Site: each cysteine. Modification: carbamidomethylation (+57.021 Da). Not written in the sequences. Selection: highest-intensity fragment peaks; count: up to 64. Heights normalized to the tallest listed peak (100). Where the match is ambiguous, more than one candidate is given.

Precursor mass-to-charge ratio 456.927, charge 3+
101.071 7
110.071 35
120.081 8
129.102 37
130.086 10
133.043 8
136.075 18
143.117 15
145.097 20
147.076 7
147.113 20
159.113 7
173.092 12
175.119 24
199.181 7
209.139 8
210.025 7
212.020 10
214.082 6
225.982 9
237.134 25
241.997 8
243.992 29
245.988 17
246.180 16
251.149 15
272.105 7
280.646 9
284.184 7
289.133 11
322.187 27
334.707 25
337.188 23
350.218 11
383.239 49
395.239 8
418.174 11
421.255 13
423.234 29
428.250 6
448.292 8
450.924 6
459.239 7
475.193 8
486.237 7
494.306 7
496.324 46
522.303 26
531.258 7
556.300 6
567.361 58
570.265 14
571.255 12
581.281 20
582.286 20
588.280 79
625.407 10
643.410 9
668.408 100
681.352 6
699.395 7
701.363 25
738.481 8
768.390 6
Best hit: CKELGITAIHVK 0.99
Modifications: only the fixed ones
Calculated monoisotopic mass: 1367.7595 Da
Bonds covered: 10 of 11
Organism: Arabidopsis thaliana
Peak identities: imm(H) (110.071), y1-H2O (129.102), y1-NH3 (130.086), a1 (133.043), int(TA-CO) (145.097), y1 (147.113), int(TA) (173.092), int(HV-CO) (209.139), int(HV) (237.134), y2 (246.180), int(IH) (251.149), b2-NH3 (272.105), y5++ (284.184), b2 (289.133), int(AIH) (322.187), y6++ (334.707), int(IHV) (350.218), y3 (383.239), b3 (418.174), int(AIHV) (421.255), int(TAIH) (423.234), int(KELG) (428.250), p-H2O+++ (450.924), y4 (496.324), b4 (531.258), y5 (567.361), b5-H2O (570.265), b5-NH3 (571.255), b5 (588.280), y6 (668.408), b6 (701.363)

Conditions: The origin of the sample is Arabidopsis thaliana.